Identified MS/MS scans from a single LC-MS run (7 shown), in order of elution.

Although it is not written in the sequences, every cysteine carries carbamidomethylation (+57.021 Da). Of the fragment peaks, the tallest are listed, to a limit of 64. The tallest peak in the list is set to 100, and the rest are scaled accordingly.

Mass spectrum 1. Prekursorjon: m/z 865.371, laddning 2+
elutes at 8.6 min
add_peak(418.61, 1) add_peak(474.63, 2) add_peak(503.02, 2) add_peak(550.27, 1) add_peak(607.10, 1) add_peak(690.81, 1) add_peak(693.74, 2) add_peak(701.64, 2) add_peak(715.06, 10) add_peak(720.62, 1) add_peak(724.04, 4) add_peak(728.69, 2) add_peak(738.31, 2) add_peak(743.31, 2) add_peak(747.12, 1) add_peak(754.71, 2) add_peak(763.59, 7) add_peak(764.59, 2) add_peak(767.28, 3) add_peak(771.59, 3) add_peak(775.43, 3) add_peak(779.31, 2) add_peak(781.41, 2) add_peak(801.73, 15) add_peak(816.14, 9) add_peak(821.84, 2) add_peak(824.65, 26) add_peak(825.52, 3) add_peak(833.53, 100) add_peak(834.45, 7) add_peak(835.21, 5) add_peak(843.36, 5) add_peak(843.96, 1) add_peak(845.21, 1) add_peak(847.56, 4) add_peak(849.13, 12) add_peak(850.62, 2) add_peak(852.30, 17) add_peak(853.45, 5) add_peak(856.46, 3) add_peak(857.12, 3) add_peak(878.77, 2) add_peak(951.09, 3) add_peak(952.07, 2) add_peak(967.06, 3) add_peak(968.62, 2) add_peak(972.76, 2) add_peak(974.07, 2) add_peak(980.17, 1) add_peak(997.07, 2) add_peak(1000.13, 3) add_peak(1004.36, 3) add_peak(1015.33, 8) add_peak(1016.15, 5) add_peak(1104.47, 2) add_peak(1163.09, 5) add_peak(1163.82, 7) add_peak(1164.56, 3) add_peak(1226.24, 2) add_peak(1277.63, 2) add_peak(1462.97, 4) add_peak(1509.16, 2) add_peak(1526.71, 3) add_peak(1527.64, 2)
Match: GM[Oxidation]TM[Oxidation]NPVDHPNGGGEGK
Chance of being right: 0.90
Calculated mass: 1728.7196 Da
Taxon: Akkermansia muciniphila
Peak identities:
715.06 y(8)
852.30 y(9) +H
1277.63 y(13)
1015.33 b(9)
1526.71 b(15)
856.46 p-H2O++
853.45 y(9) M+1
1016.15 b(9) M+1
1527.64 b(15) M+1

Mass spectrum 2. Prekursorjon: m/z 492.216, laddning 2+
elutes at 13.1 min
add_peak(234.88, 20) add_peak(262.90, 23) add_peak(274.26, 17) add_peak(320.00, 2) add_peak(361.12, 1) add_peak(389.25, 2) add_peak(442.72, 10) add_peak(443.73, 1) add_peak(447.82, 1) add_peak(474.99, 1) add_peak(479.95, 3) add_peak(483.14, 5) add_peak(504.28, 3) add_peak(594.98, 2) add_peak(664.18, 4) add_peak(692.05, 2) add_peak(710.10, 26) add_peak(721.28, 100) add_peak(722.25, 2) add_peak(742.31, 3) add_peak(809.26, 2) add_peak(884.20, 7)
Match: VYGCDDVR
Chance of being right: 0.99
Calculated mass: 982.4178 Da
Taxon: Akkermansia muciniphila
Peak identities:
274.26 y(2) +VR
389.25 y(3) +D
504.28 y(4) +D
664.18 y(5) +C
721.28 y(6) +G
884.20 y(7) +Y
442.72 y(7)++
262.90 b(2) +VY
320.00 b(3) +G
479.95 b(4) +C
710.10 b(6) +DD
809.26 b(7) +V
692.05 b(6)-H2O
234.88 a(2)
483.14 p-H2O++
722.25 y(6) M+1

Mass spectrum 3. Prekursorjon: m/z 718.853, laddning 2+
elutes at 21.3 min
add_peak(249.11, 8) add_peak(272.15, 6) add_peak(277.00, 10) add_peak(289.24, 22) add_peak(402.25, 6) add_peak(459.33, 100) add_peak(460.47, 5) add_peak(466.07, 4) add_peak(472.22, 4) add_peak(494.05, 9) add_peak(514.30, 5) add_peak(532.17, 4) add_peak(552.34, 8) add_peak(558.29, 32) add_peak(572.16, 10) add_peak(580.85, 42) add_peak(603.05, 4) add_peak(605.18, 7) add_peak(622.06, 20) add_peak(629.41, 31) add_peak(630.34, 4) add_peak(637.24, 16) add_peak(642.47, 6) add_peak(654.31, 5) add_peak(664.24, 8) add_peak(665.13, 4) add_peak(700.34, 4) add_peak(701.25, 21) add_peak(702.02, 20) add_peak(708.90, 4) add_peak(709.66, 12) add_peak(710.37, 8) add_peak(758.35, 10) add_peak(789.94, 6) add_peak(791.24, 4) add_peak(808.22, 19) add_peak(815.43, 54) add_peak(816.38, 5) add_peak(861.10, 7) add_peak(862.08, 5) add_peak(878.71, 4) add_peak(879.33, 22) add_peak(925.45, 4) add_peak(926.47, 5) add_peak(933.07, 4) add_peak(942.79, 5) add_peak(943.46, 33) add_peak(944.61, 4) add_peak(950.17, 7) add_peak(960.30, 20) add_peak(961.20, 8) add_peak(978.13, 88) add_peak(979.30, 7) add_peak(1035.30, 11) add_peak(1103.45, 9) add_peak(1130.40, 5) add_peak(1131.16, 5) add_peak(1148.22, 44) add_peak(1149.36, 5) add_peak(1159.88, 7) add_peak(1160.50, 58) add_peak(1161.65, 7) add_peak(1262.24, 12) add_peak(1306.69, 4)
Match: YLGCQGEAVGINR
Chance of being right: 0.99
Calculated mass: 1435.6878 Da
Taxon: Akkermansia muciniphila
Peak identities:
289.24 y(2) +NR
402.25 y(3) +I
459.33 y(4) +G
558.29 y(5) +V
629.41 y(6) +A
758.35 y(7) +E
815.43 y(8) +G
943.46 y(9) +Q
472.22 y(9)++
1103.45 y(10) +C
552.34 y(10)++
1160.50 y(11) +G
580.85 y(11)++
637.24 y(12)++ +L
277.00 b(2) +YL
494.05 b(4) +GC
622.06 b(5) +Q
808.22 b(7) +GE
879.33 b(8) +A
978.13 b(9) +V
1035.30 b(10) +G
1148.22 b(11) +I
272.15 y(2)-NH3
925.45 y(9)-H2O
926.47 y(9)-NH3
605.18 b(5)-NH3
791.24 b(7)-NH3
960.30 b(9)-H2O
1130.40 b(11)-H2O
249.11 a(2)
466.07 a(4)
709.66 p-H2O++
460.47 y(4) M+1
630.34 y(6) M+1
816.38 y(8) M+1
944.61 y(9) M+1
961.20 b(9)-H2O M+1
979.30 b(9) M+1
1149.36 b(11) M+1
1161.65 y(11) M+1

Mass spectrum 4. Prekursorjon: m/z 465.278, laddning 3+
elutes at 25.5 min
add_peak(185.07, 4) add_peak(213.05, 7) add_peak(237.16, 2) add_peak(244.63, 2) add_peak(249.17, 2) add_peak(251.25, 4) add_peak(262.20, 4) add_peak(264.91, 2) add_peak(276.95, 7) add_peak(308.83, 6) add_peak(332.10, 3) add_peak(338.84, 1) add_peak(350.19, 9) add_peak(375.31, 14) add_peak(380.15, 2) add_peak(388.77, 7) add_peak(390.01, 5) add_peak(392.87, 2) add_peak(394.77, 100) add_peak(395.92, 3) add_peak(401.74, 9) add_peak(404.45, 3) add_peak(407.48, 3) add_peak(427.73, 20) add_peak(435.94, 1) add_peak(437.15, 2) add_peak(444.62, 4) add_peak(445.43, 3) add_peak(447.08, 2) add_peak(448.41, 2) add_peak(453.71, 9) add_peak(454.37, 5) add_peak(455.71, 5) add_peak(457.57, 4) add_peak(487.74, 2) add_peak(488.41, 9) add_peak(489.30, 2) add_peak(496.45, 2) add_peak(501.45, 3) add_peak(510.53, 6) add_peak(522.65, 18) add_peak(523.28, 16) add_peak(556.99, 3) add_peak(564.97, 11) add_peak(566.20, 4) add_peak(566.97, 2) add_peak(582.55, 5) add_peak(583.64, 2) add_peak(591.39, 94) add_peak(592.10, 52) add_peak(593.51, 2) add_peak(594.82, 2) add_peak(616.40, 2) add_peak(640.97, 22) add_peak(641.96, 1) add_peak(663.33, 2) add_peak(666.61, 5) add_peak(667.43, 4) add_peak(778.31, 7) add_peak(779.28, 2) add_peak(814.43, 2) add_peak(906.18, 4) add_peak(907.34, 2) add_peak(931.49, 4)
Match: IVHLEADKLISR
Chance of being right: 0.99
Calculated mass: 1392.8089 Da
Taxon: Akkermansia muciniphila
Peak identities:
262.20 y(2) +SR
375.31 y(3) +I
488.41 y(4) +L
401.74 y(7)++ +ADK
931.49 y(8) +E
522.65 y(9)++ +L
591.39 y(10)++ +H
394.77 y(10)+++
640.97 y(11)++ +V
427.73 y(11)+++
213.05 b(2) +IV
350.19 b(3) +H
592.10 b(5) +LE
663.33 b(6) +A
778.31 b(7) +D
453.71 b(8)++ +K
510.53 b(9)++ +L
185.07 a(2)
489.30 y(4) M+1
779.28 b(7) M+1

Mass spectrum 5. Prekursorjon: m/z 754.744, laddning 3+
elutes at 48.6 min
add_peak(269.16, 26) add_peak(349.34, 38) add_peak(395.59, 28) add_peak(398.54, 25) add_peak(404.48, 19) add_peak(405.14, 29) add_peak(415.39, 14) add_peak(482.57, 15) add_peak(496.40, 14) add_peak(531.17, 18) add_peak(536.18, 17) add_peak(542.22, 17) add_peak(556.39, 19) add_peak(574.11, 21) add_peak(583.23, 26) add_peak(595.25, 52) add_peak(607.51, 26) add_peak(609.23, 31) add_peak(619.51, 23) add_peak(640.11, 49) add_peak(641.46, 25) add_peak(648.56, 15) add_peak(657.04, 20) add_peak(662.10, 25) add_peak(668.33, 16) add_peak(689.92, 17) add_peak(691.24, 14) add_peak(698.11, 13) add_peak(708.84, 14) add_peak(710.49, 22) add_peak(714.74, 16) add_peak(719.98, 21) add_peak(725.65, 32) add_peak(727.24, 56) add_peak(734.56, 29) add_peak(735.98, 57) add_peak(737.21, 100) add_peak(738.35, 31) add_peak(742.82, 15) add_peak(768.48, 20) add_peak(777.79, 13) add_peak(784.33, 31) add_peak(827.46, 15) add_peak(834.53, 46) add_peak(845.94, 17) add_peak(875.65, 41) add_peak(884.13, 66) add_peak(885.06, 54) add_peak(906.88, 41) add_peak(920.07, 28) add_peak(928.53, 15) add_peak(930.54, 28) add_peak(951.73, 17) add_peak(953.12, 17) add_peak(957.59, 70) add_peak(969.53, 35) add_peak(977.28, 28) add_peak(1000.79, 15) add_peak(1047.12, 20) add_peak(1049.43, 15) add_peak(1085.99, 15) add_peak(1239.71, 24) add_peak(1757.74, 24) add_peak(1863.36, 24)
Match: LTYKAPQPDAIINEVIFSSR
Chance of being right: 0.90
Calculated mass: 2261.2056 Da
Taxon: Akkermansia muciniphila
Peak identities:
349.34 y(3) +SSR
496.40 y(4) +F
609.23 y(5) +I
951.73 y(8) +NEV
777.79 b(14)++
827.46 b(15)++ +V
884.13 b(16)++ +I
957.59 b(17)++ +F
834.53 y(15)-H2O++
784.33 b(7)-H2O

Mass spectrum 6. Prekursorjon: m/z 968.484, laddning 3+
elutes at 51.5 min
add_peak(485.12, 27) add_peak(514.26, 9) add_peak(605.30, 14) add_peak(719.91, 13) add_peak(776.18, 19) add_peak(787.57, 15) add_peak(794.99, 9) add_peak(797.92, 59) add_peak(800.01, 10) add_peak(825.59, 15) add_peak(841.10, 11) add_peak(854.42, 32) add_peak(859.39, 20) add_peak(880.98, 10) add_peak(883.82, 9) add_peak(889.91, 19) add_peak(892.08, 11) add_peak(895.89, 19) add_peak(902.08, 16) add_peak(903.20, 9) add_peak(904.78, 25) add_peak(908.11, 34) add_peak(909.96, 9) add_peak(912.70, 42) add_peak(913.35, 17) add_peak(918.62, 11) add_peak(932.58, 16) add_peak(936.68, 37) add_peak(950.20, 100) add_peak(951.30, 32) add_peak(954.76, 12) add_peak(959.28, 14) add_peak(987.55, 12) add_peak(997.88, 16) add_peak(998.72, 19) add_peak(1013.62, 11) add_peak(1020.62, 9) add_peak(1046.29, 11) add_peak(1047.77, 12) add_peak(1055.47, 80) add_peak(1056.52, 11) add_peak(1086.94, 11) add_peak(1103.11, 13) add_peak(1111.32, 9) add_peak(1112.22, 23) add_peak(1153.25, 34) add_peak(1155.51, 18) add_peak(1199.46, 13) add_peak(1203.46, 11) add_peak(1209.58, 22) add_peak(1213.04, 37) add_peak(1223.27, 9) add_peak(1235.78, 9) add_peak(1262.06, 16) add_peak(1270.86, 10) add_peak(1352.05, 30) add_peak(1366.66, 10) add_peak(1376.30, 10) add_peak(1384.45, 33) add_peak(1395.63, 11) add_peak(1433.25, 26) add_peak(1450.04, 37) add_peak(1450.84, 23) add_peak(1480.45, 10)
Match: LSYDDSLDGISYTFSIVPQALGKEER
Chance of being right: 0.90
Calculated mass: 2902.4236 Da
Taxon: Akkermansia muciniphila
Peak identities:
514.26 y(9)++
912.70 y(16)++
997.88 y(18)++ +GI
1055.47 y(19)++ +D
1112.22 y(20)++ +L
1155.51 y(21)++ +S
1213.04 y(22)++ +D
1270.86 y(23)++ +D
1352.05 y(24)++ +Y
902.08 y(24)+++
1395.63 y(25)++ +S
889.91 b(16)++
987.55 b(18)++ +VP
1086.94 b(20)++ +QA

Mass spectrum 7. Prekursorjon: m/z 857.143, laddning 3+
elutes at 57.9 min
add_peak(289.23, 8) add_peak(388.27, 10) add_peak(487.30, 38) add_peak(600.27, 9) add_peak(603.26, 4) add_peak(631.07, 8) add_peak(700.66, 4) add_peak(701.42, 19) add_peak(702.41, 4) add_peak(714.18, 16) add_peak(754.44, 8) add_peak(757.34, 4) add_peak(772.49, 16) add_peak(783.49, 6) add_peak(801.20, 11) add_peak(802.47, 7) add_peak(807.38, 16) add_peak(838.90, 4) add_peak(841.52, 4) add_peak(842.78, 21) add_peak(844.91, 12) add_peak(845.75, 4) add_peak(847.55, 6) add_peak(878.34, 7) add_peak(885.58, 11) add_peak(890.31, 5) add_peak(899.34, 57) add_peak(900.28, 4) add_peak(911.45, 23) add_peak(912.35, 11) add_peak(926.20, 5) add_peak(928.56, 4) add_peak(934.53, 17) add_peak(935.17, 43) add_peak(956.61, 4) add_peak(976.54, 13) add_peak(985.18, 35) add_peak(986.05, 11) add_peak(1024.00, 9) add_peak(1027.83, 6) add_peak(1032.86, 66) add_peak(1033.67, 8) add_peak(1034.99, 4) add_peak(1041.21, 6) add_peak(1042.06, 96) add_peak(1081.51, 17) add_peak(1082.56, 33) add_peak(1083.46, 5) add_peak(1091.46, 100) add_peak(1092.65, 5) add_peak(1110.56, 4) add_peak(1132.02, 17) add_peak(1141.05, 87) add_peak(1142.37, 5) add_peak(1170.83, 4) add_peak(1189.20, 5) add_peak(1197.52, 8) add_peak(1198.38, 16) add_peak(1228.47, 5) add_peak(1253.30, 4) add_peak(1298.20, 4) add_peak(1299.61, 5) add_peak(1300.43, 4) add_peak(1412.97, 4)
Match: SGRPFLVIAEDIEGEALATLVVNR
Chance of being right: 0.90
Calculated mass: 2568.3912 Da
Taxon: Akkermansia muciniphila
Peak identities:
289.23 y(2) +NR
388.27 y(3) +V
487.30 y(4) +V
600.27 y(5) +L
701.42 y(6) +T
772.49 y(7) +A
885.58 y(8) +L
757.34 b(7)
714.18 b(13)++
807.38 b(15)++ +GE
842.78 b(16)++ +A
899.34 b(17)++ +L
935.17 b(18)++ +A
985.18 b(19)++ +T
1042.06 b(20)++ +L
1091.46 b(21)++ +V
1141.05 b(22)++ +V
1198.38 b(23)++ +N
754.44 y(7)-H2O
841.52 y(16)-H2O++
976.54 b(19)-H2O++
1082.56 b(21)-H2O++
1132.02 b(22)-H2O++
1189.20 b(23)-H2O++
702.41 y(6) M+1

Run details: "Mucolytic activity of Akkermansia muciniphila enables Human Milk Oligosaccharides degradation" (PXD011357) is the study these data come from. Species of origin: Akkermansia muciniphila ATCC BAA-835. The study asks whether Akkermansia muciniphila can grow on human milk and degrade human milk oligosaccharides using its mucin-degrading enzymes. Label-free proteomics compared cells grown in basal medium with purified mucin (15 h) against cells grown with 10% human milk (48 h), with 4 biological replicates each and each gel lane cut into three slices. Sample conditions: strain: Muc T (ATCC BAA-835); material: cells; genotype: wild type; medium: basal medium with 0.5% purified mucin; time: 15 h. The digestion used trypsin. Data were collected with CID fragmentation on LTQ Orbitrap. Expect fragment mass errors of up to 0.5 m/z.